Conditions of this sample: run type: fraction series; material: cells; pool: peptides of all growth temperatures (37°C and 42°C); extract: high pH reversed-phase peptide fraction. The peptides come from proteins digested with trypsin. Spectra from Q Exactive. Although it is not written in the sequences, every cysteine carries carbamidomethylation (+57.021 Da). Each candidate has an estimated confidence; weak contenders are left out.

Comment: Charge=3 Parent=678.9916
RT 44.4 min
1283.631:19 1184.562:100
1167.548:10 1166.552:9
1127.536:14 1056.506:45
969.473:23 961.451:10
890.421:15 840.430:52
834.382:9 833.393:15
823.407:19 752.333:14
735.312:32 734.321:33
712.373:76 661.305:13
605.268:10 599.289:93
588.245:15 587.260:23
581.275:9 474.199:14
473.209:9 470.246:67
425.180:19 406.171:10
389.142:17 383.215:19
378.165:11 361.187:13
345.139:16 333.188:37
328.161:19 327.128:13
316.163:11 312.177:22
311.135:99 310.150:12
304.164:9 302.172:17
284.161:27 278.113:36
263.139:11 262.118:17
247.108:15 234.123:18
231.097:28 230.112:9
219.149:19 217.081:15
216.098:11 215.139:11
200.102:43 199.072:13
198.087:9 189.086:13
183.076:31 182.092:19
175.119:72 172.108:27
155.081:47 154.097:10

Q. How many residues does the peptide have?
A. The peptide has 18 residues.

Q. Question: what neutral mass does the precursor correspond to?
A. Applying (m/z − 1.00728) × 3 yields 2033.953 Da.

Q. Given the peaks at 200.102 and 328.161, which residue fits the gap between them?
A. Gap: 128.059 | Match: glutamine (Q) | Residue mass: 128.059

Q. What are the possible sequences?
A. QAQYNFVGASEQLESAHR
Reliability: 99%

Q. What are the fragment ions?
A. 175.119 [y1 +R], 312.177 [y2 +H], 383.215 [y3 +A], 470.246 [y4 +S], 599.289 [y5 +E], 712.373 [y6 +L], 840.430 [y7 +Q], 969.473 [y8 +E], 1056.506 [y9 +S], 1127.536 [y10 +A], 1184.562 [y11 +G], 1283.631 [y12 +V], 200.102 [b2 +QA], 328.161 [b3 +Q], 605.268 [b5 +YN], 752.333 [b6 +F], 581.275 [y5-H2O], 823.407 [y7-NH3], 1166.552 [y11-H2O], 182.092 [b2-H2O], 183.076 [b2-NH3], 310.150 [b3-H2O], 311.135 [b3-NH3], 473.209 [b4-H2O], 474.199 [b4-NH3], 587.260 [b5-H2O], 588.245 [b5-NH3], 734.321 [b6-H2O], 735.312 [b6-NH3], 833.393 [b7-H2O], 834.382 [b7-NH3], 890.421 [b8-H2O], 961.451 [b9-H2O], 172.108 [a2], 189.086 [int SE-CO], 198.087 [int GAS-H2O], 199.072 [int SE-H2O], 216.098 [int GAS], 217.081 [int SE], 234.123 [int NF-CO], 262.118 [int NF], 278.113 [int YN], 304.164 [int FVG], 327.128 [int SEQ-H2O], 345.139 [int SEQ], 361.187 [int NFV], 406.171 [int QYN], 425.180 [int YNF], 1167.548 [y11-H2O isotope]